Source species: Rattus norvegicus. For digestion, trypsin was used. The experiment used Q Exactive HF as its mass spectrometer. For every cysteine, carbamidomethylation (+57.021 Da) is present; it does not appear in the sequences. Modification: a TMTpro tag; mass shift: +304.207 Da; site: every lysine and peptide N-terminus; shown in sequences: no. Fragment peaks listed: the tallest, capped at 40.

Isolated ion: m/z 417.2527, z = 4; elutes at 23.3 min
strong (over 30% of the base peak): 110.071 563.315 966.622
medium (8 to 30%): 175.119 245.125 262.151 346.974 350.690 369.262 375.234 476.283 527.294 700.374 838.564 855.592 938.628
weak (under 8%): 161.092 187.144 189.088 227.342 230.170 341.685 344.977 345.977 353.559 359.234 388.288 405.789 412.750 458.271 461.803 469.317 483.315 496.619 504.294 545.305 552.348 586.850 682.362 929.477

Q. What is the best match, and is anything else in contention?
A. KTQHSTLSR [very strong, 99%]

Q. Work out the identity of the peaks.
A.
ion	m/z
y1	175.119
y2	262.151
y3	375.234
y4	476.283
y5	563.315
y6	700.374
y6 2+	350.690
y8	929.477
b1 2+	369.262
b2	838.564
b3	966.622
b4 2+	552.348
y2-NH3	245.125
y4-H2O	458.271
y5-H2O	545.305
y6-H2O	682.362
y6-H2O 2+	341.685
b5-H2O 2+	586.850
a3	938.628
p-H2O 4+	412.750
int(ST-CO)	161.092
int(ST)	189.088
H immonium	110.071

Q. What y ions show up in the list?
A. y1, y2, y3, y4, y5, y6 and y8.

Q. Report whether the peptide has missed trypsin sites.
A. 1 altogether: after K1.